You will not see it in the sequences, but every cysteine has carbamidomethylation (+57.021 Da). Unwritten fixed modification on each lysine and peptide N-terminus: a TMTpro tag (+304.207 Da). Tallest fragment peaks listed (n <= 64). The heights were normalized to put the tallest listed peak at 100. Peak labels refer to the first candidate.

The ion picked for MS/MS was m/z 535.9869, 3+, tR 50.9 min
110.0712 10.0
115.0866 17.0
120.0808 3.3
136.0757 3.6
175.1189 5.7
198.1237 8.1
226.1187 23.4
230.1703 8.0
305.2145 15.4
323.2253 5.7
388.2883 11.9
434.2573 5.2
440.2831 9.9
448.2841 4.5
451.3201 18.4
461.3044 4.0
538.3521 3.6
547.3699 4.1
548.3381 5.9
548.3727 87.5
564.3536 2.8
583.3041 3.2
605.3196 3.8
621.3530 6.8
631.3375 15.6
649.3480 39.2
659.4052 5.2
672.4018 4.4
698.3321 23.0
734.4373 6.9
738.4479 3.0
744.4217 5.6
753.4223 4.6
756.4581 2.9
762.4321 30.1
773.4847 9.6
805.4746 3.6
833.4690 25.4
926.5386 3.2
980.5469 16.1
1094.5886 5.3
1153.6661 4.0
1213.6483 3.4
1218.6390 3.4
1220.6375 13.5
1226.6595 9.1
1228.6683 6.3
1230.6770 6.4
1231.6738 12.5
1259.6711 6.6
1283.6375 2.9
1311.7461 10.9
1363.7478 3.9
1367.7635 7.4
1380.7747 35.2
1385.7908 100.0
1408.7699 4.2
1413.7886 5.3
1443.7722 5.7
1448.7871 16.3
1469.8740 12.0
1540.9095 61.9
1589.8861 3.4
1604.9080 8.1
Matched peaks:
548.3727	y2
649.3480	b4
762.4321	b5
833.4690	b6
451.3201	y1
631.3375	b4-18
305.2145	intact tag
773.4847	y4
734.4373	a5
621.3530	a4
744.4217	b5-18
434.2573	b1
659.4052	y3-17
805.4746	a6
756.4581	y4-17
Ranking:
#1 EGGTLAPQPK: 99%
Modified residues: only the fixed ones | Calculated monoisotopic mass: 1604.9383 Da | Precursor mass error: +0.4 ppm | Explained intensity: 34% | Cleavages seen: 6 of 9 | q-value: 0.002 | Observed mass: 1604.939 Da | Residues whose order the peaks leave open: G2-T4, P7-Q8

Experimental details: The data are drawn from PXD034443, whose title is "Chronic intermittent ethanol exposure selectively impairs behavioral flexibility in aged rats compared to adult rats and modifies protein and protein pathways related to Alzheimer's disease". The sample analysed here came from Rattus norvegicus. Digestion of the proteins employed trypsin. Run on Q Exactive HF.